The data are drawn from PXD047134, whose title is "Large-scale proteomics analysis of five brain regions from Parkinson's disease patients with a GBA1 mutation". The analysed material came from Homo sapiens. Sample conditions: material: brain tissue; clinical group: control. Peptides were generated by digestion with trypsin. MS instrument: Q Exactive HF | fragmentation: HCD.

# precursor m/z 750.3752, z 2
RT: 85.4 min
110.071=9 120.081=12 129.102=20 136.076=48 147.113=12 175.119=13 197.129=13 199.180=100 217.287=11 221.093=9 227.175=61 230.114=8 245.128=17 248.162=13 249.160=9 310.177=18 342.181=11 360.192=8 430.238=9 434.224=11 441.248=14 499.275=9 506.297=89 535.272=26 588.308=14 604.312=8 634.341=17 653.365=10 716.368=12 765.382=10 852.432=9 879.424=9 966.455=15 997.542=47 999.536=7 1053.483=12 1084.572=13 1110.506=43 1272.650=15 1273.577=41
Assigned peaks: 129.102 is y1-H2O, 136.076 is imm(Y), 147.113 is y1, 199.180 is a2, 221.093 is int YG, 227.175 is b2, 248.162 is y2, 434.224 is y4, 535.272 is y5, 634.341 is y6, 765.382 is y7, 879.424 is y8, 966.455 is y9, 1053.483 is y10, 1110.506 is y11, 1273.577 is y12
Proposed peptide: ILYGSSNMVTGETK (high)
Modified residues: none
Molecular formula: C64H106N16O23S
Error: +1.4 ppm
Matched intensity: 54%
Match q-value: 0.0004
Taxon: Homo sapiens
Measured neutral mass: 1498.736 Da
Peptide ends: one end was not made by the enzyme